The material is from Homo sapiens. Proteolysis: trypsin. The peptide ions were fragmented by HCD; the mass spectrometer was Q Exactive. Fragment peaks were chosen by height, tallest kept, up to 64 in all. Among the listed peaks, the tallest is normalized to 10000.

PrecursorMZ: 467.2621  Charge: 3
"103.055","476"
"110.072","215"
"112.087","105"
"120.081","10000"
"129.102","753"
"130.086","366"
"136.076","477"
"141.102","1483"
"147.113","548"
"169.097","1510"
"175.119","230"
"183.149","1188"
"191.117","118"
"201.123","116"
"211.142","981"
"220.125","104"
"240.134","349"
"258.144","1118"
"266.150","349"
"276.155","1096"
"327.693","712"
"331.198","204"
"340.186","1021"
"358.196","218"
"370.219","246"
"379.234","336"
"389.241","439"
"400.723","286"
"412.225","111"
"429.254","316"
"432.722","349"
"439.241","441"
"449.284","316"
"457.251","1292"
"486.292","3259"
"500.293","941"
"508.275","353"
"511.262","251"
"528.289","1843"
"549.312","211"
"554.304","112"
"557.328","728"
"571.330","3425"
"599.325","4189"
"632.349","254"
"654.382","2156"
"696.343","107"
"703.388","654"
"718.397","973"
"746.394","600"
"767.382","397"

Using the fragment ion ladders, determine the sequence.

Precursor at m/z 467.2621 and 3+, hence neutral mass 1398.764 Da.

Start at 19.018 (water plus a proton) and follow the y series from the C-terminus:
y1 147.113: +128.095 = K
y2 276.155: +129.042 = E
y3 389.241: +113.086 = L/I
y4 486.292: +97.051 = P
y5 557.328: +71.036 = A
y6 654.382: +97.054 = P
From: last y ion; to: whole peptide (MH+); difference: 745.39 = a gap that this step does not resolve

The b ladder begins at 1.007 (a proton) and is read from the N-terminus:
b ion 370.219: +369.212 = a gap that this step does not resolve
b ion 457.251: +87.032 = S
b ion 528.289: +71.038 = A
b ion 599.325: +71.036 = A
b ion 746.394: +147.069 = F

Putting the steps together: [369.212 Da]SAAFPAPLEK. This is not a full sequence. Mass does not tell L from I, so L stands for either.

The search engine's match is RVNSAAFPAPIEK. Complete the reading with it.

369.212 = RVN (calculated 369.212)
The whole peptide comes to 1398.762 Da, against 1398.764 measured.

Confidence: 0.99
Fragment matches:
112.087 Imm-R-NH3
120.081 b2-NH3++
129.102 y1-H2O
130.086 y1-NH3
141.102 int. PA-CO
147.113 y1
169.097 int. PA
183.149 int. PI-CO
211.142 int. PI
220.125 b4-H2O++
258.144 y2-H2O
266.150 int. PAP
276.155 y2
327.693 y6++
340.186 int. PIE
370.219 b3
379.234 int. PAPI
389.241 y3
429.254 a4
439.241 b4-H2O
457.251 b4
486.292 y4
500.293 a5
508.275 int. PAPIE
511.262 b5-NH3
528.289 b5
554.304 b11-NH3++
557.328 y5
571.330 a6
599.325 b6
654.382 y6
718.397 a7
746.394 b7